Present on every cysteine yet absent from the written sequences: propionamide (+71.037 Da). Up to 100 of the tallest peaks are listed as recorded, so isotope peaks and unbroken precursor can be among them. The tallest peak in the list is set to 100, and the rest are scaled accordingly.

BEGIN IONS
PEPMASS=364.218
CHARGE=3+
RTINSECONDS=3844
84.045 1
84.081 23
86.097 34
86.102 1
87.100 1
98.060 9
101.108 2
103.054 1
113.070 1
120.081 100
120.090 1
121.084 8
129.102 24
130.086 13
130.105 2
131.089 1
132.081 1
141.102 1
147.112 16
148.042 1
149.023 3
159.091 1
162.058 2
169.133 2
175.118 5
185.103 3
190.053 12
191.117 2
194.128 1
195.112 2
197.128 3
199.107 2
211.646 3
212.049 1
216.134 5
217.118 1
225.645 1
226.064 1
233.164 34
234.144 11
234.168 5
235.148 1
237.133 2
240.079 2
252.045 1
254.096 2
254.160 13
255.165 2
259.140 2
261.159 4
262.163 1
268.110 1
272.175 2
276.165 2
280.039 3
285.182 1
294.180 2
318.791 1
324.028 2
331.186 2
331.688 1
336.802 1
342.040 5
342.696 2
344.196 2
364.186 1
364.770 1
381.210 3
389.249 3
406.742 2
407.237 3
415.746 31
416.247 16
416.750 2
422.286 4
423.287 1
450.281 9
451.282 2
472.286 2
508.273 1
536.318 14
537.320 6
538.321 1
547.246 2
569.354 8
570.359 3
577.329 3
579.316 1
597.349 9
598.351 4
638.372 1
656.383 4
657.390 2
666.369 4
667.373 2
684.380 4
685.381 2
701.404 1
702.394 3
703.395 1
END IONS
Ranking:
  FLPRPVFSK 99%
Theoretical neutral mass: 1089.6335 Da
Share of listed intensity explained: 72%
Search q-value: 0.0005
From protein: Glutathione S-transferase Mu 1 (GSTM1, P09488)
Location: 203-211
Species: Homo sapiens
Precursor neutral mass: 1089.632 Da
Order not shown by the fragments: P3-R4, P5-V6
Fragment annotation: 120.081: Imm-F, 86.097: Imm-L/I, 233.164: a2, 415.746: y7++, 129.102: y1-H2O, 84.081: Imm-K-NH3, 416.247: y7++ isotope, 147.112: y1, 130.086: y1-NH3, 254.160: int PR, 234.144: y2, 597.349: int PRPVF, 450.281: int PRPV, 121.084: Imm-F isotope, 234.168: a2 isotope, 216.134: y2-H2O, 684.380: int PRPVFS, 598.351: int PRPVF isotope, 261.159: b2, 407.237: y7-NH3++, 381.210: y3, 577.329: y5, 197.128: int PV, 416.750: y7++ 2nd isotope, 406.742: y7-H2O++, 472.286: y8++, 169.133: int PV-CO, 451.282: int PRPV isotope, 101.108: Imm-K, 344.196: int PVF, 255.165: int PR isotope, 685.381: int PRPVFS isotope, 130.105: y1-H2O isotope, 87.100: Imm-L/I isotope, 262.163: b2 isotope, 217.118: y2-NH3, 235.148: y2 isotope, 131.089: y1-NH3 isotope

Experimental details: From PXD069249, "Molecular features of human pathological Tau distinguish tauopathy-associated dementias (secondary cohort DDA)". The sample originates from Homo sapiens. Proteolysis was carried out with trypsin. The instrument in this experiment was Q Exactive HF; ions were fragmented by HCD.